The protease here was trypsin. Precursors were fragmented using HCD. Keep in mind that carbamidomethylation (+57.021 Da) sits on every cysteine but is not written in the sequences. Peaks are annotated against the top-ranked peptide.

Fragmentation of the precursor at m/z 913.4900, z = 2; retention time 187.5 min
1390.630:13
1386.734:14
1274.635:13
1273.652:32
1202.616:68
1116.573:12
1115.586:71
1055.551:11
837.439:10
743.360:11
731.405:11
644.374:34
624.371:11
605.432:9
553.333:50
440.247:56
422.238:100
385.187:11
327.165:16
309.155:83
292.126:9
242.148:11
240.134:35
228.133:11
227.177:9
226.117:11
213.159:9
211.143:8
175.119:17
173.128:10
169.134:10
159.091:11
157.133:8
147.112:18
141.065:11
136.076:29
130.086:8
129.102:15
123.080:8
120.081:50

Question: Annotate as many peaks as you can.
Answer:
mz,ion
147.112,y1+
644.374,y5+
731.405,y6+
1115.586,y9+
1202.616,y10+
1273.652,y11+
1386.734,y12+
141.065,b1+
240.134,b2+
327.165,b3+
440.247,b4+
553.333,b5+
624.371,b6+
129.102,y1-H2O+
130.086,y1-NH3+
309.155,b3-H2O+
422.238,b4-H2O+
385.187,internal PWT
159.091,imm W

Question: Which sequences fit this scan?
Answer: [Carbamyl]-PVSLLASPWTSPTWLK
Match confidence: very high

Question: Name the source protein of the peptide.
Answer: Lysosomal acid glucosylceramidase (GBA1, P04062), residues 210 to 225.

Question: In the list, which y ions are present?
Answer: y1, y5, y6, y9, y10, y11 and y12.